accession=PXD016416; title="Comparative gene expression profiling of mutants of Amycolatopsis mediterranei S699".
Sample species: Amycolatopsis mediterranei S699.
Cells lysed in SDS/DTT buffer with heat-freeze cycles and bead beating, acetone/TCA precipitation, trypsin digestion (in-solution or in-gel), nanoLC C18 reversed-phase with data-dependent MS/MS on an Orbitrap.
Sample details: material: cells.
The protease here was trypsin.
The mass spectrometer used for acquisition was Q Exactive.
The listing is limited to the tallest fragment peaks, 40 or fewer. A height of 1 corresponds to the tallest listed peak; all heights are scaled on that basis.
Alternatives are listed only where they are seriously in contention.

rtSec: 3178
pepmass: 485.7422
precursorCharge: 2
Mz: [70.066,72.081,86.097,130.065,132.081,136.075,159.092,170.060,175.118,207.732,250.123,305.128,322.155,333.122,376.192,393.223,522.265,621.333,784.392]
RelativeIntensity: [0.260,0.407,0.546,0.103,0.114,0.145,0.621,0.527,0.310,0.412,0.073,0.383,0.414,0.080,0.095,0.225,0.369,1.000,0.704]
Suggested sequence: WYVEFAR
Estimated probability: 99%
PTMs: none; Calculated mass: 969.4709 Da; Precursor mass error: -1.0 ppm; Explained intensity: 63%; Cleavages seen: 5 of 6; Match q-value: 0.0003; Protein: Protein translocase subunit SecA (secA, A0A9R0UD92); Residues: 232-238; Taxon: Amycolatopsis mediterranei; Observed mass: 969.470 Da; Order not shown by the fragments: F5-A6
Annotation: 621.333 y5, 784.392 y6, 159.092 imm. W, 322.155 a2, 72.081 imm. V, 522.265 y4, 175.118 y1, 393.223 y3, 136.075 imm. Y, 376.192 y3-NH3